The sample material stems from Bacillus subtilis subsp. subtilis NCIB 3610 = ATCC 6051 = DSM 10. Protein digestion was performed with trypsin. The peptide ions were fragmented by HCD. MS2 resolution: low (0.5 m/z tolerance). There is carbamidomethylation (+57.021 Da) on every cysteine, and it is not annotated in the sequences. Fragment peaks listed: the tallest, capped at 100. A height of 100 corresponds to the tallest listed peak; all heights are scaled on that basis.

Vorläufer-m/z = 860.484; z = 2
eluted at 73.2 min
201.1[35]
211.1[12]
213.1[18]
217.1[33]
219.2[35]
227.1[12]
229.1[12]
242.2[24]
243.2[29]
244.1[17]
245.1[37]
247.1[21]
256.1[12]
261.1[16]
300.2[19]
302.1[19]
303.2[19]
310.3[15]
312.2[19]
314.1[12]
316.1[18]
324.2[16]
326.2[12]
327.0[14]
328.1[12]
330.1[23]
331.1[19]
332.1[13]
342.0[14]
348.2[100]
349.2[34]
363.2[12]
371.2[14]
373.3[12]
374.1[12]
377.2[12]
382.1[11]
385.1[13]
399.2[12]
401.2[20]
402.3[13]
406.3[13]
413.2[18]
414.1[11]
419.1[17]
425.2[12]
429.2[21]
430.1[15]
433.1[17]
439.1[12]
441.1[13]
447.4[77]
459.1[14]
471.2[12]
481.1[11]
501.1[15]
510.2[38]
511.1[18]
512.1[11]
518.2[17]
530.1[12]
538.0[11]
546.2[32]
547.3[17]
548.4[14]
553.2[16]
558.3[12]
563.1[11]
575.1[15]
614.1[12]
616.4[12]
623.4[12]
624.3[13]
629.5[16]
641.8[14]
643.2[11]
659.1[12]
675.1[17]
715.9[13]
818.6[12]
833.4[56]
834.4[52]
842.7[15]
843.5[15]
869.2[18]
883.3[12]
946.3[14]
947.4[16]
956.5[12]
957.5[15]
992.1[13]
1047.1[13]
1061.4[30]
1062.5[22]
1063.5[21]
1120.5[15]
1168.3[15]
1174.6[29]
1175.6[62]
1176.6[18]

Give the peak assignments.
y3 363.2 | y4 510.2 | y5 623.4 | y7 833.4 | y8 946.3 | y9 1061.4 | y10 1174.6 | b2 201.1 | b3 348.2 | b4 447.4 | b5 546.2 | y2-17 217.1 | b3-18 330.1 | b4-18 429.2 | a4 419.1 | a5 518.2 | y9 isotope 1062.5

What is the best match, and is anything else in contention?
EAFVVLDIPLLFESK (prob. 0.99)

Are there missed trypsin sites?
No.

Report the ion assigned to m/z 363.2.
m/z 363.2 is y3: the last 3 residues (ESK), charge 1+.

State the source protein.
Dephospho-CoA kinase (coaE, O34932), residues 108 to 122.

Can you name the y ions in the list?
y3, y4, y5, y7, y8, y9 and y10.